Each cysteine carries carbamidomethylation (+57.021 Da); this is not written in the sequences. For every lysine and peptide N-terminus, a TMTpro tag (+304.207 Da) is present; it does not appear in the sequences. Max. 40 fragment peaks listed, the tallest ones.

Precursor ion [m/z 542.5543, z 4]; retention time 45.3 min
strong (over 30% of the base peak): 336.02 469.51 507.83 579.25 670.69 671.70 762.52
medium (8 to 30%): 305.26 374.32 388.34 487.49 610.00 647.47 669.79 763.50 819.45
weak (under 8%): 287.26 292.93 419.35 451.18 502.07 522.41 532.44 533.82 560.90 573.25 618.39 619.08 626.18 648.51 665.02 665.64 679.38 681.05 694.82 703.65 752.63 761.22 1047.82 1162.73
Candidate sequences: {"NLDDGIDDERLRK": "99%"}
Modifications: only the fixed ones; Formula: C79[13C]14H157N23[15N]4O31; Theoretical neutral mass: 2166.1890 Da; Explained intensity: 46%; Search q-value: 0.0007
Peak annotations: [(374.32, "y6^3+"), (419.35, "b1"), (469.51, "y9^3+"), (507.83, "y10^3+"), (532.44, "b2"), (560.90, "y6^2+"), (618.39, "y7^2+"), (647.47, "b3"), (648.51, "b3 isotope"), (761.22, "y10^2+"), (762.52, "b4"), (763.50, "b4 isotope"), (819.45, "b5"), (1162.73, "b8")]

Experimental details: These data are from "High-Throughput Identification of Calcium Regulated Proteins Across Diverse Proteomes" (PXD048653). Taxonomy: Homo sapiens. The sample: strain: HEK293T; material: cell lysate, soluble fraction after heating; treatment: thermal gradient 42-62 °C (PISA). enzyme=trypsin. The mass spectrometer used was Orbitrap Eclipse, with CID as the fragmentation method. Expect fragment mass errors of up to 0.5 m/z.